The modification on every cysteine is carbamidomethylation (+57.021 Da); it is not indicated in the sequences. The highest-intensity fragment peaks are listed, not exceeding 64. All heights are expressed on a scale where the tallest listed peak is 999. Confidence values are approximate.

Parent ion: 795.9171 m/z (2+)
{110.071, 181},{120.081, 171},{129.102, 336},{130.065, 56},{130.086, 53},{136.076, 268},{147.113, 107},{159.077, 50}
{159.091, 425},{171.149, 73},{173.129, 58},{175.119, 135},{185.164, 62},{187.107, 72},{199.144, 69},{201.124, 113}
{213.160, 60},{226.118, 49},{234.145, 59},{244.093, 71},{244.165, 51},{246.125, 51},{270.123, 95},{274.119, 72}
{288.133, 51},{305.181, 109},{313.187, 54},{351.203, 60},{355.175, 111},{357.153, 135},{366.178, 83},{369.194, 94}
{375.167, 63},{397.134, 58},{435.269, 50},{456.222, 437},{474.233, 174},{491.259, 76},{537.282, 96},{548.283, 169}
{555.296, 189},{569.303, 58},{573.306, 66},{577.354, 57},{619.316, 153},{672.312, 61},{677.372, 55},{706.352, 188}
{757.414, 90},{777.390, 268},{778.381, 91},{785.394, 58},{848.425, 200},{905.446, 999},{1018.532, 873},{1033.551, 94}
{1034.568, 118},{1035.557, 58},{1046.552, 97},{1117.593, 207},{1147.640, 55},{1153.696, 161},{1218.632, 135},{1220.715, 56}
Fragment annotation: 129.102 = y1-H2O; 130.086 = y1-NH3; 147.113 = y1; 159.077 = int. AS; 159.091 = Imm-W; 173.129 = int. TV-CO; 185.164 = int. VI-CO; 187.107 = b2; 201.124 = int. TV; 213.160 = int. VI; 234.145 = y2; 246.125 = int. SW-CO; 270.123 = int. WT-H2O; 274.119 = int. SW; 288.133 = int. WT; 305.181 = y3; 313.187 = int. IGAA; 355.175 = b3-H2O; 357.153 = int. SWT-H2O; 375.167 = int. SWT; 456.222 = b4-H2O; 474.233 = b4; 491.259 = y4; 548.283 = y5; 555.296 = b5-H2O; 573.306 = b5; 619.316 = y6; 706.352 = y7; 777.390 = y8; 848.425 = y9; 905.446 = y10; 1018.532 = y11; 1117.593 = y12; 1218.632 = y13
Leading candidate: VSWTVIGAASAGWASK - 99%
Monoisotopic mass: 1589.8202 Da; Precursor mass error: -0.3 ppm; Share of listed intensity explained: 70%; Source protein: Aminopeptidase (BATR1942_04990, A0ABM5LW09); Residues: 140-155; Measured neutral mass: 1589.820 Da; Residues the ladder does not order: V1-S2

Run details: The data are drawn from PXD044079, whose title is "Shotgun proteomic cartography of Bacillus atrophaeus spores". Organism of origin: Bacillus atrophaeus ATCC 9372. Spore proteins briefly migrated on SDS-PAGE, excised as a single band, trypsin digested, and analysed by LC-MS/MS on a Q Exactive HF. Sample conditions: strain: ATCC 9372; material: spores; extract: SDS-PAGE single band, trypsin digest. Enzymatic digestion was performed using trypsin. These spectra were measured on Q Exactive HF.